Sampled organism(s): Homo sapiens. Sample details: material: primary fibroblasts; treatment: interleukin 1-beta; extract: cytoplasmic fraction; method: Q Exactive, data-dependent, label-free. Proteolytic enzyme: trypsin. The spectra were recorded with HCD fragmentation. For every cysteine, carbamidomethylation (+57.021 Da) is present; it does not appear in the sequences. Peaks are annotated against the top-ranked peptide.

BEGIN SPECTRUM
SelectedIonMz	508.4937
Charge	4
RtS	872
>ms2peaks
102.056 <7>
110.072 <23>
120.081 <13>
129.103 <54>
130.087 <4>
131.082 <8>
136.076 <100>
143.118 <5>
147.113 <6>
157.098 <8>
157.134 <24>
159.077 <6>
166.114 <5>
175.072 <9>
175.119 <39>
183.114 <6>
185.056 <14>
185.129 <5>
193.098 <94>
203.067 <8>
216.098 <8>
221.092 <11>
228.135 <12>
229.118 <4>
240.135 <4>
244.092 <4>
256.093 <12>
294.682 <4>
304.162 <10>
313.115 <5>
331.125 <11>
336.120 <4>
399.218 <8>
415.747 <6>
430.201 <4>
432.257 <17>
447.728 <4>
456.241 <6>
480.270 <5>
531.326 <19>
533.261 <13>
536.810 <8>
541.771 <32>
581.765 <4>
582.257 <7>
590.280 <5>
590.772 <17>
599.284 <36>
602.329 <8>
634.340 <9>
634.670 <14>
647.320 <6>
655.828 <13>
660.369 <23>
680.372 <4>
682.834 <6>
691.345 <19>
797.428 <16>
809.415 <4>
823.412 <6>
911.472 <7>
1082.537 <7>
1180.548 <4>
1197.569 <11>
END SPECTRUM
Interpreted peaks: 175.12 -> y1, 304.16 -> y2, 432.26 -> y3, 531.33 -> y4, 660.37 -> y5, 797.43 -> y6, 399.22 -> y6++, 911.47 -> y7, 456.24 -> y7++, 1082.54 -> y9, 541.77 -> y9++, 1197.57 -> y10, 599.28 -> y10++, 655.83 -> y11++, 691.35 -> y12++, 221.09 -> b2, 336.12 -> b3, 447.73 -> y7-NH3++, 533.26 -> y9-NH3++, 590.28 -> y10-H2O++, 590.77 -> y10-NH3++, 647.32 -> y11-NH3++, 682.83 -> y12-NH3++, 193.10 -> a2, 129.10 -> GV-CO internal, 131.08 -> SA-CO internal, 157.10 -> GV internal, 157.13 -> AI-CO internal, 159.08 -> SA internal, 175.07 -> DS-CO internal, 185.06 -> DS-H2O internal, 185.13 -> AI internal, 203.07 -> DS internal, 216.10 -> SAG internal, 228.14 -> AGV internal, 229.12 -> ID internal, 331.13 -> DSAG internal, 102.06 -> imm(E), 110.07 -> imm(H), 136.08 -> imm(Y)
Shortlist:
1. GYDSAGVAIDGNNHEVKER (prob. 0.99)
PTMs: none | Formula: C84H131N27O32 | Intensity explained: 83% | Organism: Homo sapiens | Measured neutral mass: 2029.946 Da | Order not shown by the fragments: G1-Y2, S4-V7, G11-N12